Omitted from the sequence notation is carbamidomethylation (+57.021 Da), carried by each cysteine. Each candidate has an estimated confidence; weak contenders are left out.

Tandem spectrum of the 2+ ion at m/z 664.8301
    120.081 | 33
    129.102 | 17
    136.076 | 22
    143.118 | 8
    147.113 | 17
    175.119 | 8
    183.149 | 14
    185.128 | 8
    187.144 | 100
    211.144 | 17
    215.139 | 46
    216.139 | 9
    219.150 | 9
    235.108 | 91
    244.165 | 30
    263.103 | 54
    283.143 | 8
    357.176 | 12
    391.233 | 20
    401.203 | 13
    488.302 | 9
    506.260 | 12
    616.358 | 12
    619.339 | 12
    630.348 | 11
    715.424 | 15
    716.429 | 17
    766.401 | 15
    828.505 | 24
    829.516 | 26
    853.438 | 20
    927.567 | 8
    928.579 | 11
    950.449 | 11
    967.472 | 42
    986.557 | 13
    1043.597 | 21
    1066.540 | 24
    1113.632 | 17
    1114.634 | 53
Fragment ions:
ion	m/z
y1	147.11
y2	244.17
y3	391.23
y4	506.26
y5	619.34
y6	766.40
y7	853.44
y8	967.47
y9	1066.54
b2	263.10
y1-H2O	129.10
y8-NH3	950.45
a2	235.11
immonium F	120.08
Candidate peptides:
1. DFVNSFIDFPK | 0.99
Formula: C64H89N13O18
Matched intensity: 44%
Cleavages seen: 9 of 10
Protein: Enoyl-CoA delta isomerase 2 (Eci2, Q9WUR2)
Position in protein: 223-233
Precursor neutral mass: 1327.646 Da
Residues the ladder does not order: D1-F2

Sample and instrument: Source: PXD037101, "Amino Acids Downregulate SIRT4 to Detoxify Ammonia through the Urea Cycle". This sample is of Mus musculus origin. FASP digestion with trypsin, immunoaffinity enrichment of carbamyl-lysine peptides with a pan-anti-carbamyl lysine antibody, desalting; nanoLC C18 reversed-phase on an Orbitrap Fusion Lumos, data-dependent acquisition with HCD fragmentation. Sample details: material: liver; extract: carbamyl-lysine peptide immunoenrichment. Digest: trypsin. The instrument was Orbitrap Fusion Lumos, and the fragmentation method was HCD.